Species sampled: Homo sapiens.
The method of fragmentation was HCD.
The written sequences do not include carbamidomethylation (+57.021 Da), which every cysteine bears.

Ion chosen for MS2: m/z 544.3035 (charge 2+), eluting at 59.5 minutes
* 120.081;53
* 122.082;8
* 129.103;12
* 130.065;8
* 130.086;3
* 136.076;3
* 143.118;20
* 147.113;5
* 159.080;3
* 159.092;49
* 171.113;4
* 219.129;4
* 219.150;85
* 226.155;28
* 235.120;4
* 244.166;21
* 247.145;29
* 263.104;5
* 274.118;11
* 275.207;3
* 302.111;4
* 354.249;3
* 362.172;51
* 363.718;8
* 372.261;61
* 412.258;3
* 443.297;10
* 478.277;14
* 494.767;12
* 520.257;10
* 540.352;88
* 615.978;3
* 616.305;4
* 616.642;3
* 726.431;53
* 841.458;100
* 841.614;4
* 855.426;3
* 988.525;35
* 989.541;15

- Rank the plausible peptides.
  VFDWPAPKK [0.99]

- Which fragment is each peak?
  120.081 [immonium F], 129.103 [y1-H2O], 130.086 [y1-NH3], 147.113 [y1], 159.092 [immonium W], 219.150 [a2], 226.155 [int. PK], 247.145 [b2], 263.104 [int. FD], 274.118 [int. DW-CO], 275.207 [y2], 302.111 [int. DW], 354.249 [y3-H2O], 362.172 [b3], 363.718 [y6^2], 372.261 [y3], 443.297 [y4], 494.767 [y8^2], 540.352 [y5], 726.431 [y6], 841.458 [y7], 988.525 [y8]

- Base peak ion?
  Ion y7 is the peak at m/z 841.458: the last 7 residues (DWPAPKK), charge 1+.

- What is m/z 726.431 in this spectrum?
  The ion y6 gives the peak at m/z 726.431; it corresponds to the last 6 residues (WPAPKK), charge 1+.